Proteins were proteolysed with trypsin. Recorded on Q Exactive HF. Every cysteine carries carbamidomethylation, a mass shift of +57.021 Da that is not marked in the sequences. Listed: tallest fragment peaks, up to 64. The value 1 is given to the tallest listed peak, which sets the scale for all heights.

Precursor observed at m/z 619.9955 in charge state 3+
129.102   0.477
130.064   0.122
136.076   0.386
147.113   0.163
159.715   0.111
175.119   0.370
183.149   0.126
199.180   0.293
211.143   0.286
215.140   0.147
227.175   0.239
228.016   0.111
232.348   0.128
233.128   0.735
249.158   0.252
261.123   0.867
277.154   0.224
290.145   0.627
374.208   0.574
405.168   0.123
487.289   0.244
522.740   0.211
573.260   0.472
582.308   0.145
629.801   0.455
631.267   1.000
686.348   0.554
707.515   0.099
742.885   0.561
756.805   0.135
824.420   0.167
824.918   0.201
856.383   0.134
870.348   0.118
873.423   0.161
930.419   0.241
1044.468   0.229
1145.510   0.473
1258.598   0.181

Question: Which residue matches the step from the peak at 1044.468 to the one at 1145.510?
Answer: The gap comes to 101.042. The residue that fits is threonine (T), residue mass 101.048.

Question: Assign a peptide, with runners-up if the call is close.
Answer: IPYILLTNGGGKPEDDR
Conf.: confident, 99%
Other candidates: none

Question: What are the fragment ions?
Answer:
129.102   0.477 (?)
130.064   0.122 (?)
136.076   0.386 (immonium Y)
147.113   0.163 (?)
159.715   0.111 (?)
175.119   0.370 (y1)
183.149   0.126 (a2)
199.180   0.293 (IL-CO internal)
211.143   0.286 (b2)
215.140   0.147 (LT internal)
227.175   0.239 (IL internal)
228.016   0.111 (?)
232.348   0.128 (?)
233.128   0.735 (PY-CO internal)
249.158   0.252 (YI-CO internal)
261.123   0.867 (PY internal)
277.154   0.224 (YI internal)
290.145   0.627 (y2)
374.208   0.574 (b3)
405.168   0.123 (y3)
487.289   0.244 (b4)
522.740   0.211 (y10 2+)
573.260   0.472 (y11 2+)
582.308   0.145 (?)
629.801   0.455 (y12 2+)
631.267   1.000 (y5)
686.348   0.554 (y13 2+)
707.515   0.099 (?)
742.885   0.561 (y14 2+)
756.805   0.135 (?)
824.420   0.167 (y15 2+)
824.918   0.201 (y15 2+ M+1)
856.383   0.134 (y8-NH3)
870.348   0.118 (?)
873.423   0.161 (?)
930.419   0.241 (y9)
1044.468   0.229 (y10)
1145.510   0.473 (y11)
1258.598   0.181 (y12)

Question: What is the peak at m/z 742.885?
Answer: You are looking at y14 2+ at m/z 742.885, which corresponds to the last 14 residues (ILLTNGGGKPEDDR), charge 2+.

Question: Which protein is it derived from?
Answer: Uncharacterized protein (ASPBRDRAFT_52813, A0A1L9UTF4), residues 161 to 177.

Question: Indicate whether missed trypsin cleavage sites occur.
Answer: The peptide contains none.

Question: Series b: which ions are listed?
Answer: b2, b3 and b4.